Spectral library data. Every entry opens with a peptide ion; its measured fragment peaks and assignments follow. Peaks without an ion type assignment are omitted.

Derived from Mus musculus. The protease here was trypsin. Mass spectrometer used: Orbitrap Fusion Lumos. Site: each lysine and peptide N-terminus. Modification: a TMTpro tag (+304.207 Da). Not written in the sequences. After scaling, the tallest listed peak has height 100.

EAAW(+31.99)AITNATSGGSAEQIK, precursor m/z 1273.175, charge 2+
305.213: 17.8% intact tag, 434.257: 34.1% b1, 451.320: 100.0% y1, 505.295: 19.5% b2, 564.403: 27.4% y2, 576.331: 24.2% b3, 692.463: 36.8% y3, 794.399: 55.7% b4, 865.438: 78.4% b5, 950.523: 19.4% a6
978.521: 71.3% b6, 1036.599: 17.8% y7, 1079.568: 26.6% b7, 1093.616: 27.6% y8, 1180.649: 45.3% y9, 1193.611: 34.8% b8, 1281.696: 26.1% y10, 1567.829: 22.6% y13
Confidence: high

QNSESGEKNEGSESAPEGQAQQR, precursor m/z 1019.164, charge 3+
158.093: 5.3% y1-NH3, 175.119: 35.1% y1, 227.103: 6.9% internal-PE, 284.126: 6.5% internal-PEG, 286.152: 7.0% y2-NH3, 303.177: 8.2% y2, 305.215: 18.3% intact tag, 405.279: 14.2% a1, 412.184: 11.4% internal-PEGQ, 431.236: 9.2% y3
433.273: 34.4% b1, 483.222: 7.6% internal-PEGQA, 502.274: 12.6% y4, 547.316: 12.1% b2, 630.331: 8.3% y5, 634.347: 10.2% b3, 687.354: 65.5% y6, 735.396: 6.9% a4, 763.390: 23.4% b4, 816.399: 10.2% y7
896.425: 17.9% y8-NH3, 907.439: 9.5% b6, 913.450: 100.0% y8, 984.485: 29.7% y9, 992.988: 7.3% b13^2, 1063.515: 12.1% b15-NH3^2, 1200.564: 13.9% y11, 1287.594: 10.2% y12, 1327.594: 6.9% y13-NH3, 1344.614: 56.2% y13
1473.664: 16.1% y14, 1570.684: 8.7% y15-NH3, 1582.847: 8.7% b9, 1587.697: 19.4% y15, 2071.992: 20.7% b14
Confidence: very high

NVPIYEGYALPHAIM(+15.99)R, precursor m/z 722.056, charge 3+
110.071: 4.7% imm H, 136.075: 79.7% imm Y, 175.118: 4.5% y1, 183.148: 5.7% internal-PI-CO, 187.071: 2.0% internal-EG, 193.096: 3.4% internal-GY-CO, 207.123: 2.2% internal-PH-CO, 211.143: 3.5% internal-PI, 221.091: 5.1% internal-GY, 235.107: 1.8% internal-YA
235.118: 8.1% internal-PH, 258.156: 1.4% y2-CH4SO, 265.117: 4.7% internal-YE-CO, 292.128: 4.6% internal-GYA, 293.112: 12.6% internal-YE, 305.213: 3.0% intact tag, 306.155: 2.8% internal-PHA, 332.122: 2.2% internal-YEG-H2O, 350.134: 19.4% internal-YEG, 371.239: 3.4% y3-CH4SO
374.206: 3.0% internal-PIY, 419.256: 22.0% b1, 421.172: 2.5% internal-EGYA, 427.238: 1.7% y7^2, 435.237: 2.4% y3, 442.275: 7.2% y4-CH4SO, 490.329: 14.6% a2, 503.249: 3.4% internal-PIYE, 506.274: 7.1% y4, 518.324: 98.2% b2
560.270: 1.6% internal-PIYEG, 579.334: 5.6% y5-CH4SO, 615.376: 25.8% b3, 643.333: 12.0% y5, 676.386: 80.7% y6-CH4SO, 700.465: 10.0% a4, 728.460: 100.0% b4, 740.384: 60.5% y6, 789.470: 12.0% y7-CH4SO, 853.467: 6.8% y7
860.506: 15.5% y8-CH4SO, 891.522: 29.8% b5, 924.503: 8.1% y8, 1020.564: 15.1% b6, 1023.571: 6.0% y9-CH4SO, 1077.586: 40.6% b7, 1080.589: 15.6% y10-CH4SO, 1087.564: 2.2% y9, 1144.590: 5.1% y10, 1209.633: 9.5% y11-CH4SO
1240.646: 3.6% b8, 1273.621: 2.0% y11, 1311.688: 6.6% b9, 1372.693: 7.8% y12-CH4SO, 1424.770: 2.3% b10, 1436.695: 3.3% y12, 1582.827: 2.1% y14-CH4SO
Confidence: very high

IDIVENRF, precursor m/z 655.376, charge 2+
112.087: 3.9% imm R-NH3, 120.080: 16.7% imm F, 305.160: 13.8% y2-NH3, 305.214: 15.4% intact tag, 322.187: 7.2% y2, 390.303: 13.0% a1, 418.297: 25.2% b1, 419.203: 8.7% y3-NH3, 436.228: 55.0% y3, 533.324: 65.7% b2
565.270: 5.7% y4, 646.405: 37.3% b3, 646.863: 8.2% precursor-NH3^2, 664.338: 11.2% y5, 745.475: 25.4% b4, 777.422: 100.0% y6, 846.526: 5.4% a5, 874.516: 26.1% b5, 892.447: 29.4% y7, 1144.658: 5.9% b7
Confidence: very high

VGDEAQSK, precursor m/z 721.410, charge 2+
305.214: 75.3% intact tag, 373.134: 7.2% internal-GDEA, 376.288: 53.4% a1, 404.283: 99.3% b1, 451.320: 66.3% y1, 461.305: 16.1% b2, 538.352: 94.9% y2, 576.331: 100.0% b3, 649.381: 8.0% y3-NH3, 666.411: 42.9% y3
705.374: 47.9% b4, 712.400: 17.9% precursor-H2O^2, 737.448: 46.7% y4, 748.420: 12.6% a5, 776.412: 50.7% b5, 848.482: 15.0% y5-H2O, 866.489: 58.4% y5, 876.475: 16.4% a6, 904.469: 66.3% b6, 963.506: 10.1% y6-H2O
981.513: 13.8% y6, 991.501: 25.5% b7, 1038.536: 76.3% y7
Confidence: very high